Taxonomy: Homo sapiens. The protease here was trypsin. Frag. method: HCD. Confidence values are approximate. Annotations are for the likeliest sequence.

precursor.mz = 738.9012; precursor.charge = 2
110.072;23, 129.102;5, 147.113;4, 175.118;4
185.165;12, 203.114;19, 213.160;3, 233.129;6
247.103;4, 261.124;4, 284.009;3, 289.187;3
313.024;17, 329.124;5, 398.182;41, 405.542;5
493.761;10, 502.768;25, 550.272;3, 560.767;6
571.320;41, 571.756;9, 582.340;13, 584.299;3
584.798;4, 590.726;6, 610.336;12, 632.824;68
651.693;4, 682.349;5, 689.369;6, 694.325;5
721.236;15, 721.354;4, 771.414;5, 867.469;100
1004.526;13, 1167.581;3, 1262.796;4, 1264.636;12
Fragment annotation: {"y1 +K": 147.113, "y3 +AA": 289.187, "y6 +PGQ": 571.320, "y9 +PAQ": 867.469, "y10 +H": 1004.526, "y10++": 502.768, "y11 +Y": 1167.581, "y11++": 584.299, "y12 +P": 1264.636, "y12++": 632.824, "y13++ +L": 689.369, "b2 +VL": 213.160, "b5 +PYH": 610.336, "y1-H2O": 129.102, "y7-NH3": 682.349, "b9-NH3++": 493.761, "a2": 185.165, "a5": 582.340, "int PY-CO": 233.129, "int PY": 261.124, "int PYH": 398.182, "H immonium": 110.072, "y11++ isotope": 584.798}
Assignment: VLPYHPAQPGQAAK
Conf.: very strong
Precursor mass error: -0.4 ppm; Intensity explained: 78%; Bond coverage: 8 of 13; Observed mass: 1475.788 Da